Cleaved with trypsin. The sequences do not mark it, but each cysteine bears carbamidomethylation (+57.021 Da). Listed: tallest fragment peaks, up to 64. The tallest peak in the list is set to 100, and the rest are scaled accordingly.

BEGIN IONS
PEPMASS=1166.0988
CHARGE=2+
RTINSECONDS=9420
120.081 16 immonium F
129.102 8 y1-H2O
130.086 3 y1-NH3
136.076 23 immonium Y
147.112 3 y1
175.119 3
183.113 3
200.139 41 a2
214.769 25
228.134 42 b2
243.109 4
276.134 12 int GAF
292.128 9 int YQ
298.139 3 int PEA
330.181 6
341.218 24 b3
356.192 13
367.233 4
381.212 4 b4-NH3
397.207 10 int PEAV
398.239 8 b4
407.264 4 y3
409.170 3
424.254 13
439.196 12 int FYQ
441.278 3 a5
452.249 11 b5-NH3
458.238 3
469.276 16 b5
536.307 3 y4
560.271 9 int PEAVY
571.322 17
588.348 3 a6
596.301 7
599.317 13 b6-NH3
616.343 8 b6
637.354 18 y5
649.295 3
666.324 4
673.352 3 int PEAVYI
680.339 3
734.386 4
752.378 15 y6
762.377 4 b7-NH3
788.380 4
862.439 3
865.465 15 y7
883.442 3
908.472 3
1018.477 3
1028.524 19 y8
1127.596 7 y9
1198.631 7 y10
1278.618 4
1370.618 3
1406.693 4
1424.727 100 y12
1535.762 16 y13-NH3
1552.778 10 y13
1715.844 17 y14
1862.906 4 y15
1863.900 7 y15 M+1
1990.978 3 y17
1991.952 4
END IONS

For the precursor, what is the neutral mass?
2330.183 Da [(m/z − 1.00728) × 2].

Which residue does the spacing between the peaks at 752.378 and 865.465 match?
Observed 113.087, residue mass 113.084, matched to leucine or isoleucine (L/I).

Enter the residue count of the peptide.
Residue count: 20.

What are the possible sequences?
1. NLIGAFYQPEAVYIDTEFLK (high, 99%)

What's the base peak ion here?
The peak at m/z 1424.727 is y12: the last 12 residues (PEAVYIDTEFLK), charge 1+.